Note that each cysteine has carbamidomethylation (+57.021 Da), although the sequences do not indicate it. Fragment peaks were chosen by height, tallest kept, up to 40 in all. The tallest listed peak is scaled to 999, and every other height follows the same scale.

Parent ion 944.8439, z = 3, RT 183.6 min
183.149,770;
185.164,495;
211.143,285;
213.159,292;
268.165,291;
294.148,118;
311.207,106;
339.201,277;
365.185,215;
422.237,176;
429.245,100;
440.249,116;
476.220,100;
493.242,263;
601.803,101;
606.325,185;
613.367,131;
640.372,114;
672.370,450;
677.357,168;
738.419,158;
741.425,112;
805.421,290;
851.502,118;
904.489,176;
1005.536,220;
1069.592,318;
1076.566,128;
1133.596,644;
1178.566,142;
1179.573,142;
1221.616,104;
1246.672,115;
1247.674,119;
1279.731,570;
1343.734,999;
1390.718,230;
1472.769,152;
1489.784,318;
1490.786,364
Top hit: VLN[+0.9840]GLKETYNSLGVPIGATVQAIQAM[+15.9949]K
Confidence: moderate
Alternative assignments: VLNGLKETYN[+0.9840]SLGVPIGATVQAIQAM[+15.9949]K (very low)
These differ only in where the modification sits.
Precursor neutral mass: 2831.510 Da
Labelled peaks, assuming the first: 183.149 internal-PI-CO; 185.164 a2+; 211.143 internal-PI; 213.159 b2+; 268.165 internal-PIG; 294.148 y2+; 339.201 internal-PIGA; 365.185 y3+; 429.245 y4-CH4SO+; 440.249 internal-PIGAT; 476.220 y4-NH3+; 493.242 y4+; 601.803 b11-H2O++; 606.325 y5+; 613.367 y6-CH4SO+; 640.372 y13-CH4SO++; 672.370 y13++; 677.357 y6+; 741.425 y7-CH4SO+; 805.421 y7+; 904.489 y8+; 1005.536 y9+; 1069.592 y11-CH4SO+; 1076.566 y10+; 1246.672 y12+; 1247.674 y12+ iso1; 1279.731 y13-CH4SO+; 1343.734 y13+; 1390.718 b13+; 1472.769 b14-NH3+; 1489.784 b14+; 1490.786 b14+ iso1

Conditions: Field populations of the nitrogen-fixing cyanobacterium Trichodesmium were sampled over a diel cycle in the subtropical Atlantic to follow day-night oscillations of the proteome. Colonies were collected in biological triplicate at several time points, and the study asks how photosynthesis and nitrogen fixation can occur together during the day. Sample details: organism: Trichodesmium; material: colonies of mixed morphology; setting: open ocean surface, subtropical Atlantic; extract: SDS protein extract, tryptic digest. Proteolysis: trypsin. Analysis was carried out on Q Exactive HF.